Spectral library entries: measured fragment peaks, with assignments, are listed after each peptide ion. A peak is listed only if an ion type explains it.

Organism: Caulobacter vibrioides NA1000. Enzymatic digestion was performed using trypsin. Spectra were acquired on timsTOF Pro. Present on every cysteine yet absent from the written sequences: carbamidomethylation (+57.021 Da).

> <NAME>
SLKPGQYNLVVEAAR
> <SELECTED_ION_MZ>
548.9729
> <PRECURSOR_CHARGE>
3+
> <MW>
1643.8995
(283.1392;26) (int. PGQ)
(300.1695;20) (y3-17)
(317.1951;82) (y3)
(411.2356;75) (int. KPGQ)
(428.2225;22) (y4-18)
(446.2041;45) (int. PGQY)
(446.2363;254) (y4)
(501.2774;115) (b9^2+)
(545.3029;1000) (y5)
(560.2456;69) (int. PGQYN)
(573.2954;53) (y10-17^2+)
(593.3448;26) (b6-18)
(611.3484;117) (b6)
(644.3696;565) (y6)
(658.8501;61) (y12^2+)
(673.3297;99) (int. PGQYNL)
(714.3870;18) (y13-17^2+)
(757.4546;164) (y7)
(774.4116;117) (b7)
(854.4670;18) (y8-17)
(871.4962;60) (y8)
(888.4568;222) (b8)
(973.5472;72) (a9)
(983.5239;34) (b9-18)
(1001.5403;55) (b9)
(1444.7948;64) (y13)
How sure: near certain

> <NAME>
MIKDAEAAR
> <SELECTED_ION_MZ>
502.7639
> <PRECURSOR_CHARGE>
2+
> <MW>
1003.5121
(217.1350;64) (a2)
(380.6970;87) (y7^2+)
(429.2124;33) (y4-17)
(446.2327;138) (y4)
(470.2365;74) (b4-18)
(517.2694;410) (y5)
(632.2981;1000) (y6)
(742.3831;61) (y7-18)
(760.3926;844) (y7)
(873.4697;46) (y8)
How sure: near certain